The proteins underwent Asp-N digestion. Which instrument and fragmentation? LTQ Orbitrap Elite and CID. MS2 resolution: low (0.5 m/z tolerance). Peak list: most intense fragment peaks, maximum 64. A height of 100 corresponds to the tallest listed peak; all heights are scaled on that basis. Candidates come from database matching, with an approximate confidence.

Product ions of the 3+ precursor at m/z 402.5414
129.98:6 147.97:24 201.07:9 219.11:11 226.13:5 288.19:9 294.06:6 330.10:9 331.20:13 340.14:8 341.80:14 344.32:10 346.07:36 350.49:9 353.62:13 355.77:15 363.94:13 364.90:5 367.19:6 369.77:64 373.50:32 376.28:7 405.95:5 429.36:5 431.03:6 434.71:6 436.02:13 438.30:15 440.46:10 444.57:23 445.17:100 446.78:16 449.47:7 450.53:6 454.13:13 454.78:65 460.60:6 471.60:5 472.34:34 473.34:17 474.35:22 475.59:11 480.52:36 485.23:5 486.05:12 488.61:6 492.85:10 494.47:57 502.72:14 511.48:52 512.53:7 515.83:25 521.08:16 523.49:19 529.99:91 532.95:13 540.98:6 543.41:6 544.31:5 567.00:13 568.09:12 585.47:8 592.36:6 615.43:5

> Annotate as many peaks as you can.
{"y_1": 147.97, "y_2": 219.11, "y_5": 592.36, "y_6^2": 346.07, "y_8^2": 438.30, "y_10^2": 523.49, "b_3": 331.20, "b_7^2": 376.28, "b_8^2": 445.17, "b_9^2": 494.47, "b_10^2": 529.99, "y_1-H2O": 129.98}

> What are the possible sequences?
C[Carbamidomethyl]GILAVHHVAE (confidence 99%)

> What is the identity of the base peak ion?
At m/z 445.17: b_8^2, corresponding to the first 8 residues (CGILAVHH), charge 2+.